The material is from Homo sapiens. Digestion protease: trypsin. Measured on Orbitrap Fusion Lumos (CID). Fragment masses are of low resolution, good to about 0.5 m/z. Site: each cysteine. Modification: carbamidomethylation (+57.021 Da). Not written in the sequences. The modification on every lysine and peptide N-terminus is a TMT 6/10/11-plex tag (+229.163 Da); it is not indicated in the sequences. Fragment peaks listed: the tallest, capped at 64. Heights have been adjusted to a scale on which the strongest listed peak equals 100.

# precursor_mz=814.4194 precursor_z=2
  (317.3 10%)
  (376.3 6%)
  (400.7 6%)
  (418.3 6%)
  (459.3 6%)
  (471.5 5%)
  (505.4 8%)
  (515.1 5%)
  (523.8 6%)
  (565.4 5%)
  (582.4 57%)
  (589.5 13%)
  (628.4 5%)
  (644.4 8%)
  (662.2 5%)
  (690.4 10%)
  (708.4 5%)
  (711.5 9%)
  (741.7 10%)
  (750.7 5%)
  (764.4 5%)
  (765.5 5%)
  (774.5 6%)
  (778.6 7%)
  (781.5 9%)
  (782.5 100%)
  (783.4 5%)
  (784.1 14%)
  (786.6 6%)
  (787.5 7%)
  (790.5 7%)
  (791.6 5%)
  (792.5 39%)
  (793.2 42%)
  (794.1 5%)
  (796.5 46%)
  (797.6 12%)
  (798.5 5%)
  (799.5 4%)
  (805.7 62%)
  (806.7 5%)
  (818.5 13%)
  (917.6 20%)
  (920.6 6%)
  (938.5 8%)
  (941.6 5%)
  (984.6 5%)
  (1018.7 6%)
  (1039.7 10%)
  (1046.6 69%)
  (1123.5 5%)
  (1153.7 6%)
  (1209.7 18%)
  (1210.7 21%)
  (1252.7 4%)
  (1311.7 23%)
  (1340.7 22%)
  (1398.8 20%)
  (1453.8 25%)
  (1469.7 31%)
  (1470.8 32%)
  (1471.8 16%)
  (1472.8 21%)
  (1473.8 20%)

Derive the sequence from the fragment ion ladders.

Charge 2+ and m/z 814.4194 put the neutral mass of the precursor at 1626.824 Da.

Stepping through the y ions from the C-terminus, beginning from water plus a proton (19.018):
y? 582.4: +563.4 = a gap, not read here
y? 711.5: +129.1 = E
y? 938.5: +227.0 = a mass that would fit A + R, or L/I + N, or Q + V
y? 1039.7: +101.2 = T
y? 1153.7: +114.0 = N
y? 1210.7: +57.0 = G
y? 1311.7: +101.0 = T
From the last y ion up to MH+: 316.1 = S with the terminal +229.16

From the N-terminus, the b series, with one proton (1.007) as its origin:
b1 317.3: +316.3 = S with the terminal +229.16
b2 418.3: +101.0 = T
b4 589.5: +171.2 = a mass that would fit G + N
b5 690.4: +100.9 = T
b6 818.5: +128.1 = Q
b7 917.6: +99.1 = V
b8 1046.6: +129.0 = E
b9 1209.7: +163.1 = Y
b10 1340.7: +131.0 = M
b11 1453.8: +113.1 = L/I
Last b -> MH+ - H2O (whole peptide): 156.0 = R

Match = STGNTQVEYMIR, mass (calc.) = 1626.824 Da. These steps cannot tell L from I.

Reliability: 99%
Labelled peaks: [(317.3, "b_1"), (418.3, "b_2"), (565.4, "y_4-NH3"), (582.4, "y_4"), (589.5, "b_4"), (690.4, "b_5"), (711.5, "y_5"), (790.5, "a_6"), (805.7, "precursor-H2O²⁺"), (818.5, "b_6"), (917.6, "b_7"), (920.6, "y_7-H2O"), (938.5, "y_7"), (1018.7, "a_8"), (1039.7, "y_8"), (1046.6, "b_8"), (1153.7, "y_9"), (1209.7, "b_9"), (1210.7, "y_10"), (1311.7, "y_11"), (1340.7, "b_10"), (1453.8, "b_11")]